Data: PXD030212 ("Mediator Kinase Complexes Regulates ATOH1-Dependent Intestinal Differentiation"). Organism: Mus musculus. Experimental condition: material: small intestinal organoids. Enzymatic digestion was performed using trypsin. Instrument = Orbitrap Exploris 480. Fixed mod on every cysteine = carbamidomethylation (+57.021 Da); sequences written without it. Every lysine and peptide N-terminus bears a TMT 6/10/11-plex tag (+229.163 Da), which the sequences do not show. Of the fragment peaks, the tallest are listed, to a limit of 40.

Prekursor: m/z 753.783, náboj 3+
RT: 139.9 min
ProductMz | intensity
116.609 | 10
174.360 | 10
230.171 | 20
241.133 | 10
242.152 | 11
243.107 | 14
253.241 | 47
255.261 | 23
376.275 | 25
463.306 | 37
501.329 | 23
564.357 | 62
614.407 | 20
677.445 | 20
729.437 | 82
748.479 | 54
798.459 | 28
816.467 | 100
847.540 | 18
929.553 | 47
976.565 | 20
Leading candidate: SALLDSIQNLQVALTSK - 99%
PTMs: only the fixed ones
Theoretical neutral mass: 2258.3251 Da
Bonds covered: 11 of 16
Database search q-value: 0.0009
Order not fixed by the main ion series: S1-L3, Q8-Q11
Fragment ions: 230.171 [tag ion]; 242.152 [internal IQ]; 243.107 [internal QN]; 376.275 [y1]; 463.306 [y2]; 501.329 [b3]; 564.357 [y3]; 614.407 [b4]; 677.445 [y4]; 729.437 [b5]; 748.479 [y5]; 798.459 [b6-H2O]; 816.467 [b6]; 847.540 [y6]; 929.553 [b7]